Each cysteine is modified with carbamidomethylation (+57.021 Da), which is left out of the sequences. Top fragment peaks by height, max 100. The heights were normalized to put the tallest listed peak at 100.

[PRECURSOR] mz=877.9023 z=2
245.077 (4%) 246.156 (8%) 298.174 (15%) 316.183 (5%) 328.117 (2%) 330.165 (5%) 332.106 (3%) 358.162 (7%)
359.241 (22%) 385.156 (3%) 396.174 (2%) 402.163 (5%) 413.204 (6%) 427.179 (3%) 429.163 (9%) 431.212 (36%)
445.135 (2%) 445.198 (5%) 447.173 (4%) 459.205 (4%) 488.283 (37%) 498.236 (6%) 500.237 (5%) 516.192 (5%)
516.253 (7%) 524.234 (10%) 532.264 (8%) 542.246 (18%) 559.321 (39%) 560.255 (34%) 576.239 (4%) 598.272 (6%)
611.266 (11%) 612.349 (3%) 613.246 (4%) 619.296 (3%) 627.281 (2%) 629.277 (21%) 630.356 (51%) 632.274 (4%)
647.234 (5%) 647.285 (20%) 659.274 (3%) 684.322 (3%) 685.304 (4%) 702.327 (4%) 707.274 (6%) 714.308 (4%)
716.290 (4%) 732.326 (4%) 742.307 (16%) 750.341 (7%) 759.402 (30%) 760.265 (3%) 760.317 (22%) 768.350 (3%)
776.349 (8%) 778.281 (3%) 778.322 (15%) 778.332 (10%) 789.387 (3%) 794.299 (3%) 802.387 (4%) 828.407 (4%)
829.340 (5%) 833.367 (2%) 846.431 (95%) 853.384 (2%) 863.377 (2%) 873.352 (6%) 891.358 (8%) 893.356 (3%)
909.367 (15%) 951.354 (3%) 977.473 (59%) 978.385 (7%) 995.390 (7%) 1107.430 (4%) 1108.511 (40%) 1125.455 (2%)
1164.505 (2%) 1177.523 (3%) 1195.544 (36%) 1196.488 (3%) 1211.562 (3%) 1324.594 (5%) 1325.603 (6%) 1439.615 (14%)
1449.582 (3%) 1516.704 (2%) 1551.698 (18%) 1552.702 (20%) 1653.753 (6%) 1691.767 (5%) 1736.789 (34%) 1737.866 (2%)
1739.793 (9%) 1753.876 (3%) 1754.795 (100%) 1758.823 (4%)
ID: TTLDESMMSEAAEIAR
Match probability: 0.99
Alternatives: none
Chemical formula: C70H119N19O29S2 | Error: +2.2 ppm | Explained intensity: 73% | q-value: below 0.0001 | Protein match: Signal recognition particle protein (srp, A0A0H3CCF4) | Taxon: Caulobacter vibrioides
Labelled peaks: {"DE internal": 245.077, "y2": 246.156, "b3-H2O": 298.174, "b3": 316.183, "TLD internal": 330.165, "DES internal": 332.106, "LDE internal": 358.162, "y3": 359.241, "b4-H2O": 413.204, "b4": 431.212, "TLDE internal": 459.205, "y4": 488.283, "a5": 532.264, "b5-H2O": 542.246, "y5": 559.321, "b5": 560.255, "y11^2": 598.272, "y6-H2O": 612.349, "a6": 619.296, "b6-H2O": 629.277, "y6": 630.356, "b6": 647.285, "y7": 759.402, "b7-H2O": 760.317, "y14-NH3^2": 768.350, "b7": 778.332, "y8-H2O": 828.407, "y8": 846.431, "b8-H2O": 891.358, "b8": 909.367, "y9": 977.473, "b9-H2O": 978.385, "b10-H2O": 1107.430, "y10": 1108.511, "b10": 1125.455, "y11-H2O": 1177.523, "y11": 1195.544, "b11": 1196.488, "y12": 1324.594, "y12 isotope": 1325.603, "y13": 1439.615, "y14": 1552.702, "y15": 1653.753, "parent": 1754.795}

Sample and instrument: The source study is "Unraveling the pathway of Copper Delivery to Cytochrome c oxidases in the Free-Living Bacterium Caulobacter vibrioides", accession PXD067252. Sample organism: Caulobacter vibrioides NA1000. The sample: strain: NA1000; material: whole cells. Enzymatic digestion was performed using trypsin. The instrument in this experiment was timsTOF Pro.